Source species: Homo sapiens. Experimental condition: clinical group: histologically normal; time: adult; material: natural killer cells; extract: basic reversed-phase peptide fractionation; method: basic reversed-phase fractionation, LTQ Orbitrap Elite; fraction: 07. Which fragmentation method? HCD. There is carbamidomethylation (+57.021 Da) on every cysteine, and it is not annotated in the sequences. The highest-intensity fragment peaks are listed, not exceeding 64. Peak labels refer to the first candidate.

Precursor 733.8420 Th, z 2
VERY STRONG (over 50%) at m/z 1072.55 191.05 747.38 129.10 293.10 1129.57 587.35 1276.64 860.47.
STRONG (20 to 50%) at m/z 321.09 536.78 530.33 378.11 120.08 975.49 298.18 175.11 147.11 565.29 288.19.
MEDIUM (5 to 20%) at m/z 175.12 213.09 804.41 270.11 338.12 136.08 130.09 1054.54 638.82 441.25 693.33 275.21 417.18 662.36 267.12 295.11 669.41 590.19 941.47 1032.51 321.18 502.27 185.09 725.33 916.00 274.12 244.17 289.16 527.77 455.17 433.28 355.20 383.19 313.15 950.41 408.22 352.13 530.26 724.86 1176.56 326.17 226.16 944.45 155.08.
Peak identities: 147.11 = y(1), 275.21 = y(2), 433.28 = y(4), 530.33 = y(5), 587.35 = y(6), 747.38 = y(7), 860.47 = y(8), 975.49 = y(9), 1072.55 = y(10), 536.78 = y(10)(2+), 1129.57 = y(11), 565.29 = y(11)(2+), 1276.64 = y(12), 638.82 = y(12)(2+), 191.05 = b(1), 338.12 = b(2), 129.10 = y(1)-18, 130.09 = y(1)-17, 1054.54 = y(10)-18, 527.77 = y(10)-18(2+), 274.12 = b(2)-64, 725.33 = parent-17(2+), 155.08 = internal-GP, 185.09 = internal-PD-28, 213.09 = internal-PD, 270.11 = internal-GPD, 313.15 = internal-GPGT, 326.17 = internal-PDI, 383.19 = internal-GPDI, 417.18 = internal-FGPD, 120.08 = imm(F)
Best match: [+43.0058]-M[+15.9949]FGPDICGPGTKK
Certainty: near certain
Mods: carbamylation on the N-terminus and oxidation on M1; Monoisotopic mass: 1465.6694 Da; Precursor mass error: +0.1 ppm; Matched intensity: 66%; Protein: Calreticulin (CALR, P27797); Precursor neutral mass: 1465.669 Da; Residues whose order the peaks leave open: G10-T11